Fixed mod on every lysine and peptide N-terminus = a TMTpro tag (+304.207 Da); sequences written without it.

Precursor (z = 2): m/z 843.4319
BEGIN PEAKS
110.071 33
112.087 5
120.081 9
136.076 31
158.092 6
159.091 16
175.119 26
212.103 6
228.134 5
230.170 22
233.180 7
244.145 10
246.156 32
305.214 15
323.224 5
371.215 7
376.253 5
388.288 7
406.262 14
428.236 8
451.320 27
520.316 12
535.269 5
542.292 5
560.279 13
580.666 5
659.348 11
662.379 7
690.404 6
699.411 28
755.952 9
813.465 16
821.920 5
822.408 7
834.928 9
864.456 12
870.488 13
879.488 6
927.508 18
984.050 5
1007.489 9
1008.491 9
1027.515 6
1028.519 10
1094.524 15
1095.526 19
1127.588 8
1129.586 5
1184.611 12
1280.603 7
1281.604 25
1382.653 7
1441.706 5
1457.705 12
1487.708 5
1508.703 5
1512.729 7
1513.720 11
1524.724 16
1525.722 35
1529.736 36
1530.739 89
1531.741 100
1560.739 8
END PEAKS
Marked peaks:
mz,ion
112.09,immonium R-17
136.08,immonium Y
158.09,y1-17
159.09,immonium W
175.12,y1
246.16,y2
305.21,whole tag
406.26,b1
560.28,y6
659.35,y7
822.41,y8
864.46,b5
1007.49,y10
1008.49,y10 iso1
1027.52,b6
1094.52,y11
1095.53,y11 iso1
1280.60,y12
Possible sequences: {"TWSGQYVGGAEAR": 0.99}
PTMs: only the fixed ones
Chemical formula: C68[13C]7H113N19[15N]2O23
Calculated monoisotopic mass: 1684.8494 Da
Explained intensity: 27%
Backbone bonds with an ion: 8 of 12
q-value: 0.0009
Protein's organism: Streptomyces avidinii
Order not fixed by the main ion series: G4-Q5, G8-E11

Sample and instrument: This one is from Mus musculus. The sample: extract: streptavidin-enriched biotinylated proteins; fraction: fraction 4. Proteins were subjected to digestion with trypsin. Note that fragmentation was by HCD.